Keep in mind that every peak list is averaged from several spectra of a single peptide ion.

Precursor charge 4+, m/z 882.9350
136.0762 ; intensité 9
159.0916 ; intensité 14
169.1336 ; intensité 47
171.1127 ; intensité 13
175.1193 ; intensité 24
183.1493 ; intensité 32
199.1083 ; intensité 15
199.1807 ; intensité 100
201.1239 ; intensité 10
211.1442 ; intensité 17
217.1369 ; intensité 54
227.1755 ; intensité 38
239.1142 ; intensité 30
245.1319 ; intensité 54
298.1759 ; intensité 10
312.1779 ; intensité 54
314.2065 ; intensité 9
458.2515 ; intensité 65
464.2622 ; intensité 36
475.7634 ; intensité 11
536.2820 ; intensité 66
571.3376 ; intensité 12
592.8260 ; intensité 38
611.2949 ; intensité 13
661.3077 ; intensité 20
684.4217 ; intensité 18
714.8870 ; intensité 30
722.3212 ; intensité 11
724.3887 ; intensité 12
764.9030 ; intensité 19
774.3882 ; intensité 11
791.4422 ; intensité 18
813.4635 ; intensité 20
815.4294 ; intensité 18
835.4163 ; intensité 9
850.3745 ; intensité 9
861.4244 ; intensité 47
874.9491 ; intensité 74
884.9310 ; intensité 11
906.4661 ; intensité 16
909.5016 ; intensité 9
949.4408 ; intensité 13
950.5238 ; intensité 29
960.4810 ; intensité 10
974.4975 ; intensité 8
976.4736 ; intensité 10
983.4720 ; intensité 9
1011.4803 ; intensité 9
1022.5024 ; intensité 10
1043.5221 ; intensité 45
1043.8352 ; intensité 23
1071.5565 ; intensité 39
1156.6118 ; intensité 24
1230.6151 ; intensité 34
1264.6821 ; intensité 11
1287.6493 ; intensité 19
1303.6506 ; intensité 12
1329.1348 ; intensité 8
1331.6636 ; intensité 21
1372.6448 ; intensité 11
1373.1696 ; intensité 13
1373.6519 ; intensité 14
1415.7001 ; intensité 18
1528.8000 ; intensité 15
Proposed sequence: IISSPTWSGLESDHVSYNAGYTNVHELIPWR
Certainty: almost certain, 99%
Other contenders: n/a
Modifications: none; Molecular formula: C160H234N42O49; Monoisotopic mass: 3527.7110 Da; Share of listed intensity explained: 27%; Cleavages seen: 14 of 30; Species: Escherichia coli; Residues the ladder does not order: S4-W7, G9-D13, H14-V15, S16-Y17, N18-Y21, T22-V24, P29-W30
Explained peaks:
136.0762 ; intensité 9 imm(Y)
159.0916 ; intensité 14 imm(W)
169.1336 ; intensité 47 none
171.1127 ; intensité 13 none
175.1193 ; intensité 24 y1
183.1493 ; intensité 32 none
199.1083 ; intensité 15 none
199.1807 ; intensité 100 a2
201.1239 ; intensité 10 none
211.1442 ; intensité 17 none
217.1369 ; intensité 54 none
227.1755 ; intensité 38 b2
239.1142 ; intensité 30 none
245.1319 ; intensité 54 none
298.1759 ; intensité 10 none
312.1779 ; intensité 54 none
314.2065 ; intensité 9 b3
458.2515 ; intensité 65 y3
464.2622 ; intensité 36 none
475.7634 ; intensité 11 y7^2
536.2820 ; intensité 66 none
571.3376 ; intensité 12 y4
592.8260 ; intensité 38 none
611.2949 ; intensité 13 none
661.3077 ; intensité 20 none
684.4217 ; intensité 18 y5
714.8870 ; intensité 30 none
722.3212 ; intensité 11 none
724.3887 ; intensité 12 none
764.9030 ; intensité 19 none
774.3882 ; intensité 11 none
791.4422 ; intensité 18 none
813.4635 ; intensité 20 y6
815.4294 ; intensité 18 none
835.4163 ; intensité 9 y14^2
850.3745 ; intensité 9 none
861.4244 ; intensité 47 none
874.9491 ; intensité 74 none
884.9310 ; intensité 11 none
906.4661 ; intensité 16 none
909.5016 ; intensité 9 none
949.4408 ; intensité 13 none
950.5238 ; intensité 29 y7
960.4810 ; intensité 10 y16^2
974.4975 ; intensité 8 none
976.4736 ; intensité 10 none
983.4720 ; intensité 9 none
1011.4803 ; intensité 9 none
1022.5024 ; intensité 10 none
1043.5221 ; intensité 45 none
1043.8352 ; intensité 23 none
1071.5565 ; intensité 39 none
1156.6118 ; intensité 24 none
1230.6151 ; intensité 34 none
1264.6821 ; intensité 11 y10
1287.6493 ; intensité 19 none
1303.6506 ; intensité 12 none
1329.1348 ; intensité 8 y23^2
1331.6636 ; intensité 21 none
1372.6448 ; intensité 11 y24^2
1373.1696 ; intensité 13 none
1373.6519 ; intensité 14 b13
1415.7001 ; intensité 18 none
1528.8000 ; intensité 15 none

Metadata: The biological source of the sample is Escherichia coli. MS2 fragmentation method: HCD.